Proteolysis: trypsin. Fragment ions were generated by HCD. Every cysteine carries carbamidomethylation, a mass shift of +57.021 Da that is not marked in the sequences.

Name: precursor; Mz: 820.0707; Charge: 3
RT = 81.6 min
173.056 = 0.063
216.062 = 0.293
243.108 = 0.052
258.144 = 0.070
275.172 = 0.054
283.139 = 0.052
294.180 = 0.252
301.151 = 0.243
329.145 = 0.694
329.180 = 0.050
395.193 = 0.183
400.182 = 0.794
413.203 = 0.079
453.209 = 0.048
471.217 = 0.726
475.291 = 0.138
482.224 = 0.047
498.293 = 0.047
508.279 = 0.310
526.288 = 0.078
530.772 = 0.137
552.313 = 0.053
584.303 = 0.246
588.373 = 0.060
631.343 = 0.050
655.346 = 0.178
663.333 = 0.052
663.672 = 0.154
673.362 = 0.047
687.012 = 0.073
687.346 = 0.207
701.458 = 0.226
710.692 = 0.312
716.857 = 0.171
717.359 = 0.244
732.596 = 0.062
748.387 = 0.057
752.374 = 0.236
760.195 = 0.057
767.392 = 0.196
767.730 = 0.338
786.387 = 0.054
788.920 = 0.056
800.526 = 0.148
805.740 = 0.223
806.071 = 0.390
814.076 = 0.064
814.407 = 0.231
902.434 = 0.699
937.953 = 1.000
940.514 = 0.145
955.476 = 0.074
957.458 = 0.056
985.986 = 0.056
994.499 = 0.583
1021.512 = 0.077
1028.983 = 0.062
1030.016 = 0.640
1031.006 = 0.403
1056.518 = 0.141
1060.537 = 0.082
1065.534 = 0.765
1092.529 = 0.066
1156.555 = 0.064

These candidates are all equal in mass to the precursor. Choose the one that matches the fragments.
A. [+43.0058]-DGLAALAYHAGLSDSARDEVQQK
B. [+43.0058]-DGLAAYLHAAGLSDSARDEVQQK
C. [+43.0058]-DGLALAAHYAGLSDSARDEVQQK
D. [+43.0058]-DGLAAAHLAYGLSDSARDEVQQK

A, peptide [+43.0058]-DGLAALAYHAGLSDSARDEVQQK. b and y ions matched to peaks: 20 for A, 16 for B, 18 for C and 14 for D.

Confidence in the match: confident
What each peak is: {"275.172": "y2 +QK", "631.343": "y5 +EVQ", "1060.537": "y9", "530.772": "y9²⁺", "716.857": "y13²⁺", "752.374": "y14²⁺ +A", "902.434": "y16²⁺ +YH", "937.953": "y17²⁺ +A", "994.499": "y18²⁺ +L", "1030.016": "y19²⁺ +A", "1065.534": "y20²⁺ +A", "710.692": "y20³⁺", "748.387": "y21³⁺ +L", "767.392": "y22³⁺ +G", "216.062": "b2 +[+43.0058]-DG", "329.145": "b3 +L", "400.182": "b4 +A", "471.217": "b5 +A", "584.303": "b6 +L", "655.346": "b7 +A", "955.476": "b9 +YH", "1092.529": "b21²⁺", "1156.555": "b22²⁺ +Q", "258.144": "y2-NH3", "985.986": "y18-NH3²⁺", "1021.512": "y19-NH3²⁺", "1056.518": "y20-H2O²⁺", "453.209": "b5-H2O", "301.151": "a3", "814.076": "precursor-H2O³⁺", "329.180": "internal AGLS", "717.359": "y13²⁺ iso1", "767.730": "y22³⁺ iso1"}